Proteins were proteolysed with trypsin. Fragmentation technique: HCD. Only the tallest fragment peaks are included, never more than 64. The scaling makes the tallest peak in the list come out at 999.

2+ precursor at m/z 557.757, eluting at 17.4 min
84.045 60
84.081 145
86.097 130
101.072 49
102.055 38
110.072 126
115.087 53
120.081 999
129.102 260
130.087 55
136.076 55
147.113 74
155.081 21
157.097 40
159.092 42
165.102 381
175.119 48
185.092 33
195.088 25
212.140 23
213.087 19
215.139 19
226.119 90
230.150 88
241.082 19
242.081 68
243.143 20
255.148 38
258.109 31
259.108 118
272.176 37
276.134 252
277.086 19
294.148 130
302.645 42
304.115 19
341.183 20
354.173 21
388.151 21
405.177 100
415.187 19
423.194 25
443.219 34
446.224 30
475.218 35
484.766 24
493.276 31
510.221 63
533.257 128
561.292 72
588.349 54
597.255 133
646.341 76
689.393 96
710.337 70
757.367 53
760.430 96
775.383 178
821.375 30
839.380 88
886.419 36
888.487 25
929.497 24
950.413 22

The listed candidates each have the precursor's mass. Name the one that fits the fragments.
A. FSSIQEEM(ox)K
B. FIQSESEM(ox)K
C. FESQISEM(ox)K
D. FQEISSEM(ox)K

FQEISSEM(ox)K, candidate D. Matching b and y ions: 4 for A, 5 for B, 5 for C and 10 for D.

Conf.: confident, 99%
What each peak is: 84.045: E-H2O immonium | 84.081: K-NH3 immonium | 86.097: L/I immonium | 101.072: Q immonium | 102.055: E immonium | 120.081: F immonium | 129.102: y1-H2O | 130.087: y1-NH3 | 147.113: y1 | 230.150: y2-CH4SO | 258.109: internal QE | 259.108: b2-NH3 | 276.134: b2 | 277.086: internal EM(ox) | 294.148: y2 | 304.115: internal SSE | 388.151: b3-NH3 | 405.177: b3 | 423.194: y3 | 446.224: y4-CH4SO | 475.218: y8-H2O++ | 510.221: y4 | 533.257: y5-CH4SO | 597.255: y5 | 646.341: y6-CH4SO | 710.337: y6 | 775.383: y7-CH4SO | 821.375: b7 | 839.380: y7 | 950.413: y8-NH3